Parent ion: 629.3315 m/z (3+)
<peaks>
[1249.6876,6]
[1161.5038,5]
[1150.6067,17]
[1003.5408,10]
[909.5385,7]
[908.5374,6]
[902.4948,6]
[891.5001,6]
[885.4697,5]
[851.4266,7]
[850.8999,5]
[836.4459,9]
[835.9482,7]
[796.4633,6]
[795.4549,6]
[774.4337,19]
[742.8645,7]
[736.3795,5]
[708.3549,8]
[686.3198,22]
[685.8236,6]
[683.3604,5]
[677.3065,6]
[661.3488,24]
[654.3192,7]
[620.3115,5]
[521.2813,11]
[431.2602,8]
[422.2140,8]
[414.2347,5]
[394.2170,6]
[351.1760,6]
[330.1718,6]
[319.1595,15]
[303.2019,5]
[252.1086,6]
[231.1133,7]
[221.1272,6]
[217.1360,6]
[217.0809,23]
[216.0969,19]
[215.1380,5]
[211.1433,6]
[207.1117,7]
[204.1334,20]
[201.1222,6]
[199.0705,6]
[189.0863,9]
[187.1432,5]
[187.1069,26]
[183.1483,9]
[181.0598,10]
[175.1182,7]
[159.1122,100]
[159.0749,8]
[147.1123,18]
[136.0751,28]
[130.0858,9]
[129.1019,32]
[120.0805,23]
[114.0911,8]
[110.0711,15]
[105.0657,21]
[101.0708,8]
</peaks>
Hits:
- SQGINHVFTQLTEQGVK (confidence 0.99)
Modified residues: none
Explained intensity: 38%
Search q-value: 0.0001
Protein match: ABC transporter, ATP-binding protein (VC_0589, Q9KUD3)
Position in protein: 264-280
Order not fixed by the main ion series: S1-Q2, G3-H6, T12-E13, G15-V16
Fragment assignments: 101.0708 (imm Q) | 110.0711 (imm H) | 120.0805 (imm F) | 129.1019 (y1-18) | 130.0858 (y1-17) | 147.1123 (y1) | 199.0705 (b2-17) | 216.0969 (b2) | 303.2019 (y3) | 319.1595 (b6^2+) | 351.1760 (internal NHV) | 414.2347 (y4-17) | 422.2140 (internal GINH) | 431.2602 (y4) | 661.3488 (y6) | 736.3795 (b7) | 774.4337 (y7) | 835.9482 (y15^2+) | 836.4459 (y15^2+ 13C) | 885.4697 (y8-17) | 902.4948 (y8) | 1003.5408 (y9) | 1150.6067 (y10) | 1249.6876 (y11)

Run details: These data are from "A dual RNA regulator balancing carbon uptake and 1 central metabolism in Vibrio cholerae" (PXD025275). The origin of the sample is Vibrio cholerae O1 biovar El Tor str. N16961. Sample details: material: cell lysate immunoprecipitate; genotype: wild type with SPA-tagged vcdP over-expression plasmid; treatment: anti-FLAG pull-down; medium: LB; time: mid-log phase. Digestion was done with trypsin. Spectra from Q Exactive Plus, fragmentation method HCD.